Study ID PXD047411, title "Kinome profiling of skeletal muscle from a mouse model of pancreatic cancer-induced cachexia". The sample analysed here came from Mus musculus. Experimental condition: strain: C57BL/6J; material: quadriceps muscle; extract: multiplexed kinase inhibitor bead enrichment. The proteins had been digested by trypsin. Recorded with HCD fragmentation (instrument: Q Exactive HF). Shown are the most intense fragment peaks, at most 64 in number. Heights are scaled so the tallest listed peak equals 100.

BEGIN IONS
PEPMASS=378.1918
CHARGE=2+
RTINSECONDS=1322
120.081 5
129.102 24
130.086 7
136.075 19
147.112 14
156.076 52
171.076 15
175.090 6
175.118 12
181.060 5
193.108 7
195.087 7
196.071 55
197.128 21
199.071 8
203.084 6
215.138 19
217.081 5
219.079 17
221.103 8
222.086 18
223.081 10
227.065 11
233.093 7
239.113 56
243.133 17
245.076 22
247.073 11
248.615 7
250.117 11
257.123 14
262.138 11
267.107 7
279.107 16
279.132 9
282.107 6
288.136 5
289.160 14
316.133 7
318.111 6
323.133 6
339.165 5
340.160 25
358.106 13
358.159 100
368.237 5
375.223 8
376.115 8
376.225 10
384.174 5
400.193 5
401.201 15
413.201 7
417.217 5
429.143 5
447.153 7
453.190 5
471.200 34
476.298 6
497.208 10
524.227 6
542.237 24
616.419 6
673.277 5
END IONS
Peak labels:
y1 +R: 175.118
y3 +GG: 289.160
y4 +Q: 417.217
b3 +(-17.03)-QLN: 339.165
y4-NH3: 400.193
a2: 197.128
First choice: (-17.03)-QLNQGGR (confidence 90%)
Mods: cyclisation to pyroglutamate on the N-terminus
Monoisotopic mass: 754.3722 Da
Intensity explained: 7%
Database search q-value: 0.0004
Source protein: Titin (Ttn, A2ASS6)
Taxon: Mus musculus
Precursor neutral mass: 754.369 Da